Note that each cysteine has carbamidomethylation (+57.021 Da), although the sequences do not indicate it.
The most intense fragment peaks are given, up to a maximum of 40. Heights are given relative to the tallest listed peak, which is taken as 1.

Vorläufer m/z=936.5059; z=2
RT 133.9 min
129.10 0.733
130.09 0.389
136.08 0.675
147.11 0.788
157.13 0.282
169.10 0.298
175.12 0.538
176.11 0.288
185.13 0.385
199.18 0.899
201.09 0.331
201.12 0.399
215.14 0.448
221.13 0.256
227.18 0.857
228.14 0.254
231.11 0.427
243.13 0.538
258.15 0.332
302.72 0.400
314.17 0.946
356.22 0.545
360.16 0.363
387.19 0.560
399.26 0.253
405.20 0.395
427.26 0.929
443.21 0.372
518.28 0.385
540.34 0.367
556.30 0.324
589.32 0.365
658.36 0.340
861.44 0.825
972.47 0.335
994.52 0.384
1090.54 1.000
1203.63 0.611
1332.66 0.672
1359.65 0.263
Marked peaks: 147.11 [y_1 +K] | 405.20 [y_3 +EE] | 518.28 [y_4 +I] | 589.32 [y_5 +A] | 861.44 [y_9] | 1090.54 [y_11 +TQ] | 1203.63 [y_12 +L] | 1332.66 [y_13 +E] | 227.18 [b_2 +LL] | 356.22 [b_3 +E] | 427.26 [b_4 +A] | 540.34 [b_5 +L] | 129.10 [y_1-H2O] | 130.09 [y_1-NH3] | 258.15 [y_2-H2O] | 387.19 [y_3-H2O] | 972.47 [y_10-NH3] | 199.18 [a_2] | 399.26 [a_4] | 157.13 [internal-AL-CO] | 185.13 [internal-AL] | 201.09 [internal-EA] | 215.14 [internal-LT] | 243.13 [internal-LE] | 314.17 [internal-LEA] | 443.21 [internal-EALE]
ID: LLEALELTQGGSAAIEEK (confidence 99%)
PTMs: none; Formula: C81H138N20O30; Bond coverage: 11 of 17; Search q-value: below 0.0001; Observed mass: 1870.997 Da; Order taken from the database: T8-Q9, G10-A13

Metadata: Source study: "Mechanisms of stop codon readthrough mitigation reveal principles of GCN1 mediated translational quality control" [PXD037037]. The study's record names Caenorhabditis elegans and Homo sapiens. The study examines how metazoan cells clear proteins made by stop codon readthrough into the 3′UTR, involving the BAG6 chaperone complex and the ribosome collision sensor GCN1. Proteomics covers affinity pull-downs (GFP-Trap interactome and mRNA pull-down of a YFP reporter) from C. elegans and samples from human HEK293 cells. Proteolytic enzyme: trypsin. The peptide ions were fragmented by HCD; the mass spectrometer was Q Exactive HF.